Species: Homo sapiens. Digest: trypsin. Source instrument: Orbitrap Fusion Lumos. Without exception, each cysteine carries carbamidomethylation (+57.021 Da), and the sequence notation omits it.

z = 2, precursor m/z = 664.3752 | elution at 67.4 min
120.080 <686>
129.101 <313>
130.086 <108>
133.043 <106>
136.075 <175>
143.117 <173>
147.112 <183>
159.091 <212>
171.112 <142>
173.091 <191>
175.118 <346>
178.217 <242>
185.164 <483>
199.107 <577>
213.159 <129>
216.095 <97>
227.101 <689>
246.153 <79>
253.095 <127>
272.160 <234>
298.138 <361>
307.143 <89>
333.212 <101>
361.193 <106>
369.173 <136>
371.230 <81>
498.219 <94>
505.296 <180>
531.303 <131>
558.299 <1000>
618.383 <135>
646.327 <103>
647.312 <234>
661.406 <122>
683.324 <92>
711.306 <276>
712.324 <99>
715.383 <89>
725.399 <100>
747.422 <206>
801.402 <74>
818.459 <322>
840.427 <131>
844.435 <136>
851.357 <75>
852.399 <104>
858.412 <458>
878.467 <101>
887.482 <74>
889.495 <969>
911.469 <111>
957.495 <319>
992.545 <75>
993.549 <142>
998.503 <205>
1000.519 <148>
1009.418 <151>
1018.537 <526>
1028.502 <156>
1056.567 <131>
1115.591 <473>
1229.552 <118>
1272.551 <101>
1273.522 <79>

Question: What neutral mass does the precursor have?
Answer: The m/z less the proton mass (1.00728), all multiplied by 2, is 1326.736 Da.

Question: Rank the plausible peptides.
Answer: LVPEAAEITASVK (confident, 99%)

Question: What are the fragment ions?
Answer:
y1: 147.112
y3: 333.212
y5: 505.296
y6: 618.383
y7: 747.422
y8: 818.459
y9: 889.495
y10: 1018.537
y11: 1115.591
y11^2: 558.299
b2: 213.159
y1-H2O: 129.101
y1-NH3: 130.086
y10-H2O: 1000.519
a2: 185.164
internal PEA: 298.138
internal PEAA: 369.173
internal PEAAE: 498.219

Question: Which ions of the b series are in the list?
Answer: b2.